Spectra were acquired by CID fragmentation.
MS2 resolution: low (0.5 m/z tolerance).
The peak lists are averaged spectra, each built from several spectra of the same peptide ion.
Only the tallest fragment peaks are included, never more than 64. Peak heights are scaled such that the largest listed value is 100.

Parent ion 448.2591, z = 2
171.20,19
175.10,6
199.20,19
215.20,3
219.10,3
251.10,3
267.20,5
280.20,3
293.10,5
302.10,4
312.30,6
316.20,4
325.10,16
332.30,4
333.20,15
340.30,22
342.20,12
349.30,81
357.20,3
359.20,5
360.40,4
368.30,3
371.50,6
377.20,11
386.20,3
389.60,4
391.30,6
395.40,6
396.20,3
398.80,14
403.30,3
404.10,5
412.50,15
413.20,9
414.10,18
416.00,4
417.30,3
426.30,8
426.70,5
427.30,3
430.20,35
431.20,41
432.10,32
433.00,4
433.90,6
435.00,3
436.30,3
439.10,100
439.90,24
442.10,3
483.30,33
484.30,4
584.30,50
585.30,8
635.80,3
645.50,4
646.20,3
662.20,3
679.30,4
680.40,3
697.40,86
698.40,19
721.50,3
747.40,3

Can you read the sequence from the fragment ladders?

Charge 2+ and m/z 448.2591 put the neutral mass of the precursor at 894.504 Da.

For the y series, read from the C-terminus and start from water plus a proton (19.018):
y1 175.10: +156.08 = R
y3 426.30: +251.20 = a gap consistent with H + N
y4 483.30: +57.00 = G
y5 584.30: +101.00 = T
y6 697.40: +113.10 = L/I
MH+ exceeds the last y ion by 198.11, corresponding to a gap consistent with P + T, or V + V

Here is the b series, read from the N-terminus and starting from a proton (1.007):
b2 199.20: +198.19 = a gap consistent with P + T, or V + V
b4 413.20: +214.00 = a gap consistent with D + V, or L/I + T
b? 721.50: +308.30 = a stretch that the mass alone does not identify
Subtracting water and the last b ion from MH+: 156.00 = R

Sequence with mass gaps: [198.19 Da]LTG[251.20 Da]R. L is written for L/I.

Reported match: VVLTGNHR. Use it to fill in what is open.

VV weighs 198.137, for the gap of 198.19.
NH weighs 251.102, for the gap of 251.20.
The peptide's calculated mass is 894.504 Da.

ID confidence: near certain
Annotated peaks: 171.20 (a2); 175.10 (y1); 199.20 (b2); 340.30 (y6-H2O 2+); 349.30 (y6 2+); 398.80 (y7 2+); 413.20 (b4); 426.30 (y3); 439.10 (precursor-H2O 2+); 483.30 (y4); 484.30 (y4 isotope); 584.30 (y5); 585.30 (y5 isotope); 697.40 (y6); 698.40 (y6 isotope); 721.50 (b7)